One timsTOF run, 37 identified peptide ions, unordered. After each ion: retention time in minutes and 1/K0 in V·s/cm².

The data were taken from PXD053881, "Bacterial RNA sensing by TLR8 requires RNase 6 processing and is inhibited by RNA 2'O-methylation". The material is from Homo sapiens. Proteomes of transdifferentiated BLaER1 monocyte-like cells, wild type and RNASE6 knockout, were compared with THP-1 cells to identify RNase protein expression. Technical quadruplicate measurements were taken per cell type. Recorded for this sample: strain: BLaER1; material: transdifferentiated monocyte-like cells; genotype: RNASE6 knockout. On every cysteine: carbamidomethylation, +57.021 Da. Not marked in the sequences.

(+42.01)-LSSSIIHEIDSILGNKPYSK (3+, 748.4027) RT 88.6 min; 1/K0 = 0.955
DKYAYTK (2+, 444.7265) RT 6.0 min; 1/K0 = 0.765
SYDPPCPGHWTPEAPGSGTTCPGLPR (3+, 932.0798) RT 59.0 min; 1/K0 = 0.947
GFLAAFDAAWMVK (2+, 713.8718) RT 88.7 min; 1/K0 = 0.981
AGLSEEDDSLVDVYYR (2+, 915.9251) RT 67.9 min; 1/K0 = 1.096
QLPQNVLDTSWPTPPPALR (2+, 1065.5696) RT 81.7 min; 1/K0 = 1.195
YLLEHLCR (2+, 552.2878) RT 34.2 min; 1/K0 = 0.891
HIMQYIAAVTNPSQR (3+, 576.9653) RT 57.3 min; 1/K0 = 0.861
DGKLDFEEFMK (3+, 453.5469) RT 68.2 min; 1/K0 = 0.757
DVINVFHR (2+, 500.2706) RT 40.6 min; 1/K0 = 0.824
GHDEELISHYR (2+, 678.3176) RT 15.8 min; 1/K0 = 0.974
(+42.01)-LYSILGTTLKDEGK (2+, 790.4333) RT 73.1 min; 1/K0 = 1.091
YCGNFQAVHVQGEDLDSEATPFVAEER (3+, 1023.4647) RT 68.4 min; 1/K0 = 1.007
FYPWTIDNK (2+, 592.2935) RT 61.2 min; 1/K0 = 0.888
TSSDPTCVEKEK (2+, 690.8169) RT 6.9 min; 1/K0 = 0.958
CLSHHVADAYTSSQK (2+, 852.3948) RT 9.3 min; 1/K0 = 1.076
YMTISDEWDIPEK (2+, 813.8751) RT 69.7 min; 1/K0 = 1.033
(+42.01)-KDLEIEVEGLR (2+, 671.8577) RT 23.6 min; 1/K0 = 0.970
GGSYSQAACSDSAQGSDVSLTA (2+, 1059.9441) RT 42.9 min; 1/K0 = 1.167
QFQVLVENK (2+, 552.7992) RT 44.0 min; 1/K0 = 0.880
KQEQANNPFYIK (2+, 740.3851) RT 27.0 min; 1/K0 = 0.987
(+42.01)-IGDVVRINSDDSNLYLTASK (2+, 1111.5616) RT 68.1 min; 1/K0 = 1.261
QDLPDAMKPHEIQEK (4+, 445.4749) RT 28.3 min; 1/K0 = 0.794
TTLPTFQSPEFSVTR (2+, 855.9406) RT 70.9 min; 1/K0 = 1.049
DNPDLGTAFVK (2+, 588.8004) RT 47.5 min; 1/K0 = 0.892
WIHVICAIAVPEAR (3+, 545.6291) RT 68.5 min; 1/K0 = 0.814
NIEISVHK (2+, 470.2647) RT 15.8 min; 1/K0 = 0.799
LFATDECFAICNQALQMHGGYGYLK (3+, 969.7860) RT 78.8 min; 1/K0 = 1.023
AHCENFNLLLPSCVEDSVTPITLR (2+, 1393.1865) RT 84.4 min; 1/K0 = 1.362
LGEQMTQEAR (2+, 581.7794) RT 15.3 min; 1/K0 = 0.887
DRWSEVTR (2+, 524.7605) RT 14.6 min; 1/K0 = 0.848
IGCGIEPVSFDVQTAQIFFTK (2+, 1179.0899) RT 88.9 min; 1/K0 = 1.294
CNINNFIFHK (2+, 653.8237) RT 47.9 min; 1/K0 = 0.941
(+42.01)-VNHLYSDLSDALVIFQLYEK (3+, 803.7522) RT 95.1 min; 1/K0 = 1.040
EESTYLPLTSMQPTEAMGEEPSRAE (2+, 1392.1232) RT 74.4 min; 1/K0 = 1.339
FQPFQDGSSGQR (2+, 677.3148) RT 27.2 min; 1/K0 = 0.927
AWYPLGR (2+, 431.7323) RT 46.0 min; 1/K0 = 0.775